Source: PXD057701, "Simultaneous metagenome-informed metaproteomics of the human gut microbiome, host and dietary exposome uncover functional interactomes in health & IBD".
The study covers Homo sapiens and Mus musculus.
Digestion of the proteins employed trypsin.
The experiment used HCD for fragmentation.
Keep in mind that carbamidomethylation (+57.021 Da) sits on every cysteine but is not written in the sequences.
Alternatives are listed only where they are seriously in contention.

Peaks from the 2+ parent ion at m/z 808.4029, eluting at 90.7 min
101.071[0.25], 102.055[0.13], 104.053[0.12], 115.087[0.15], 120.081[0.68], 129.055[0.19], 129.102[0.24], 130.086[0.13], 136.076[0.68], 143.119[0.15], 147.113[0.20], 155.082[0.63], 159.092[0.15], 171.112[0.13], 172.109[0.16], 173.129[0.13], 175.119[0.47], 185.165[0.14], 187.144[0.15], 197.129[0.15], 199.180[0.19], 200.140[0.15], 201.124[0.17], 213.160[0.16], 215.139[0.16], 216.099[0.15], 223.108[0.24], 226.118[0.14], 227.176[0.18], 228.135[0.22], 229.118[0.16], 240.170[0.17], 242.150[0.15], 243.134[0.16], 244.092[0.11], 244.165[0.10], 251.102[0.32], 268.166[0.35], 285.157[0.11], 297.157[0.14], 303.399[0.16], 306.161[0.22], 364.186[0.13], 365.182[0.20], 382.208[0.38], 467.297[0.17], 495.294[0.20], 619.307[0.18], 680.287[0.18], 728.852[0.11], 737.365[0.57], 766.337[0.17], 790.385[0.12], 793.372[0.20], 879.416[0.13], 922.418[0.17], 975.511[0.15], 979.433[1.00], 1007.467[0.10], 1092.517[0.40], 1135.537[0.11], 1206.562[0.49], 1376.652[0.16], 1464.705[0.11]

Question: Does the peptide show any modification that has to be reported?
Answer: No, none to report.

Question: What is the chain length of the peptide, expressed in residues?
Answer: It contains 15 residues.

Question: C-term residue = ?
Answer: Arginine (R).

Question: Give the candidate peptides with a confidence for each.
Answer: AAPGLNLGEIMNEMR
Est. probability: 99%
Next best: n/a

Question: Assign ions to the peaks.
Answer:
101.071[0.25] [none], 102.055[0.13] [immonium E], 104.053[0.12] [immonium M], 115.087[0.15] [a2], 120.081[0.68] [none], 129.055[0.19] [none], 129.102[0.24] [none], 130.086[0.13] [none], 136.076[0.68] [none], 143.119[0.15] [none], 147.113[0.20] [none], 155.082[0.63] [none], 159.092[0.15] [none], 171.112[0.13] [none], 172.109[0.16] [none], 173.129[0.13] [none], 175.119[0.47] [y1], 185.165[0.14] [none], 187.144[0.15] [none], 197.129[0.15] [none], 199.180[0.19] [none], 200.140[0.15] [none], 201.124[0.17] [none], 213.160[0.16] [none], 215.139[0.16] [none], 216.099[0.15] [none], 223.108[0.24] [none], 226.118[0.14] [APG internal], 227.176[0.18] [none], 228.135[0.22] [none], 229.118[0.16] [none], 240.170[0.17] [none], 242.150[0.15] [none], 243.134[0.16] [none], 244.092[0.11] [none], 244.165[0.10] [none], 251.102[0.32] [none], 268.166[0.35] [PGL internal], 285.157[0.11] [GLN internal], 297.157[0.14] [b4], 303.399[0.16] [none], 306.161[0.22] [y2], 364.186[0.13] [none], 365.182[0.20] [none], 382.208[0.38] [PGLN internal], 467.297[0.17] [none], 495.294[0.20] [PGLNL internal], 619.307[0.18] [none], 680.287[0.18] [y5], 728.852[0.11] [y13-NH3^2], 737.365[0.57] [y13^2], 766.337[0.17] [none], 790.385[0.12] [none], 793.372[0.20] [y6], 879.416[0.13] [none], 922.418[0.17] [y7], 975.511[0.15] [none], 979.433[1.00] [y8], 1007.467[0.10] [none], 1092.517[0.40] [y9], 1135.537[0.11] [none], 1206.562[0.49] [y10], 1376.652[0.16] [none], 1464.705[0.11] [none]

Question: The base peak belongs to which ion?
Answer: Ion: y8. m/z: 979.433. Corresponds to the last 8 residues (GEIMNEMR), charge 1+.

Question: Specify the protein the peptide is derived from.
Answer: Keratin, type I cytoskeletal 20 (Krt20, Q9D312, Mus musculus), residues 236 to 250.

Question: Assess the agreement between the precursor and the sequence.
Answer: Theory gives m/z 808.4002; the error is then +3.4 ppm.